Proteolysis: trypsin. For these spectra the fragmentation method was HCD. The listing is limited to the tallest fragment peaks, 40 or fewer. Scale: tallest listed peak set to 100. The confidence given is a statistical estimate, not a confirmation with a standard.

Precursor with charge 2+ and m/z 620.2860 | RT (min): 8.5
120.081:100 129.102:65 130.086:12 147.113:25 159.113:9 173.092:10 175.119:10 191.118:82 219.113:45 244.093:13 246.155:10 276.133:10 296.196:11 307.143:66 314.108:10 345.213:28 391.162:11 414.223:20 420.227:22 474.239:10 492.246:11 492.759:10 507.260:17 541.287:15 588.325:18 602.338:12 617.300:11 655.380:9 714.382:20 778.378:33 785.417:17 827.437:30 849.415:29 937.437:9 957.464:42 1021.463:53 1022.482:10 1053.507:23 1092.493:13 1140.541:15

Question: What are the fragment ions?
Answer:
147.113  y1+ +K
345.213  y3+ +PT
492.246  y4+ +M[+15.9949]
778.378  y7+ +GTQ
849.415  y8+ +A
1021.463  y10+ +GD
1092.493  y11+ +A
219.113  b2+ +FA
276.133  b3+ +G
391.162  b4+ +D
129.102  y1-H2O+
130.086  y1-NH3+
474.239  y4-H2O+
714.382  y7-CH4SO+
785.417  y8-CH4SO+
957.464  y10-CH4SO+
191.118  a2+
244.093  internal-AGD
120.081  immonium F

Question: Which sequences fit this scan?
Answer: FAGDAGTQM[+15.9949]PTK (very high, 99%)

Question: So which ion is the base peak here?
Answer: m/z 120.081 is identified as immonium F, representing the immonium ion of phenylalanine.